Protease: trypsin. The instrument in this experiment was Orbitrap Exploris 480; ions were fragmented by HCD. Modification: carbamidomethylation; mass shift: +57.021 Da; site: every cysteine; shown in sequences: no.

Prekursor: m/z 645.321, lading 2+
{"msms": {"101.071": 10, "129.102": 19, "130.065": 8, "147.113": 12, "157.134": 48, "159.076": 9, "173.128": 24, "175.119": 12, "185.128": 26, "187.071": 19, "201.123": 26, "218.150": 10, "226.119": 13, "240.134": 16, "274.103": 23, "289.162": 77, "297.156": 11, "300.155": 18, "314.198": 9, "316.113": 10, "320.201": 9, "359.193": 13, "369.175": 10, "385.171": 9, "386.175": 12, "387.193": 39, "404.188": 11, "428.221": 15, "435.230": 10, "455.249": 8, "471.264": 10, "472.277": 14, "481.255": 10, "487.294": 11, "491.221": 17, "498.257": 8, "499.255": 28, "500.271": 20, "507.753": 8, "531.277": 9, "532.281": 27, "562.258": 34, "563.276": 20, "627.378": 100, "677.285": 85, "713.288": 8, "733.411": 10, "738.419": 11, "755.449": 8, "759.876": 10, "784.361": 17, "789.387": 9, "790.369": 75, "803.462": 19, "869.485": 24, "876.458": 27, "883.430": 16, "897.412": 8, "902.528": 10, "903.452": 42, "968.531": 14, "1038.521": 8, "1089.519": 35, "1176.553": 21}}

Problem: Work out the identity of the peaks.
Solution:
159.076: int. AS
173.128: a2
175.119: y1
187.071: int. GE
201.123: b2
240.134: b3-H2O
274.103: int. SGE
289.162: y2
300.155: int. GEL
369.175: b4-H2O
404.188: y3
472.277: a5
491.221: y4
500.271: b5
562.258: y5
677.285: y6
790.369: y7
903.452: y8
1089.519: y10
1176.553: y11

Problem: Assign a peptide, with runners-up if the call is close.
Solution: LSGELLDASN[+0.9840]NR
Posterior probability: 0.95

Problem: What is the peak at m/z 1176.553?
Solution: mz=1176.553; ion=y11; description=the last 11 residues (SGELLDASNNR), charge 1+

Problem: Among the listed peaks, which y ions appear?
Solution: y1, y2, y3, y4, y5, y6, y7, y8, y10 and y11.

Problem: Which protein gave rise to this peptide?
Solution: Small ribosomal subunit protein uS7 (rpsG, Q1MIE5, Rhizobium johnstonii), residues 120 to 131 (not unique: other genes encoding it, 1).

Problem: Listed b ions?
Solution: b2 and b5.